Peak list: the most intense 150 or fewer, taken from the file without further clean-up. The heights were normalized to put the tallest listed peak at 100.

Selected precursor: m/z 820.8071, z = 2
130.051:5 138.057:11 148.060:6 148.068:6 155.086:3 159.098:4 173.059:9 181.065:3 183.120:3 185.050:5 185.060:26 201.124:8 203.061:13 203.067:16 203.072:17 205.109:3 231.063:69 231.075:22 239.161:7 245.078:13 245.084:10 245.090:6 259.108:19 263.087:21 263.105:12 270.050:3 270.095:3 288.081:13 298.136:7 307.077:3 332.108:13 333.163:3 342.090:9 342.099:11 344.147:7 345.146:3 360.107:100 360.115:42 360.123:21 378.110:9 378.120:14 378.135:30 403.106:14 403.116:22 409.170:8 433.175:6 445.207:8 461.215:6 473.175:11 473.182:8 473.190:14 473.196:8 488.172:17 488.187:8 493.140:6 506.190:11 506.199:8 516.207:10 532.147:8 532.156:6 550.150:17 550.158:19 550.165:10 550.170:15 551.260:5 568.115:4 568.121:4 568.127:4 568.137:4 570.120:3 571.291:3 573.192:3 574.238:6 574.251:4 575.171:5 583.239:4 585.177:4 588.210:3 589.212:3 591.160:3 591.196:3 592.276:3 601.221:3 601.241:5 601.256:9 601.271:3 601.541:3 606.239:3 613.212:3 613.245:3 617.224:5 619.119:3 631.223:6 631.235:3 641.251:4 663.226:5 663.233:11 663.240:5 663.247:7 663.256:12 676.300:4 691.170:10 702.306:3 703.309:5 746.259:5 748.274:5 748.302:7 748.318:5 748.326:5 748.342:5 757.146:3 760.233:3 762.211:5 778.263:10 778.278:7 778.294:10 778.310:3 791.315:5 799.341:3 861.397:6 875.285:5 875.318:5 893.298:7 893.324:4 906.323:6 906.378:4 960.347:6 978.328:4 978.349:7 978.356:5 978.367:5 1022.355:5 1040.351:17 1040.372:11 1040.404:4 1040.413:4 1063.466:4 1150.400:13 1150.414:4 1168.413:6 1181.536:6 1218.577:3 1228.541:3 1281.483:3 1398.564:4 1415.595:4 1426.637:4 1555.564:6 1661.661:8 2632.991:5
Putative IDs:
#1 DDEIQFDDIGDDDE - 99%
Molecular formula: C66H93N15O34 | Mass error: -0.8 ppm | Share of listed intensity explained: 33% | Backbone bonds with an ion: 12 of 13 | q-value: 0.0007 | Neutral mass: 1639.600 Da | Order not shown by the fragments: none
Assigned peaks:
ion	m/z
b3	360.107
b2	231.063
y2	263.087
a2	203.067
b4	473.190
int. GDDD	403.106
int. GDD	288.081
y10-18	1150.400
y2-18	245.078
a3	332.108
y9	1040.372
int. QFDD	506.190
y5	550.165
y3	378.110
b3-18	342.090
y8	893.298
int. DDI	344.147
y7	778.278
y6	663.247
y4	493.140
y5-18	532.156
b8-18	960.347
y10	1168.413
y1	148.060
y1-18	130.051
y9-18	1022.355
b8	978.367
y8-18	875.285
b5	601.241
b6	748.318
b5-18	583.239

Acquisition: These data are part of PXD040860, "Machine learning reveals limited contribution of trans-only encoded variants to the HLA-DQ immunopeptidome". The biological material was derived from Homo sapiens. No protease step here; the peptides were measured undigested. The experiment used TripleTOF 5600 as its mass spectrometer.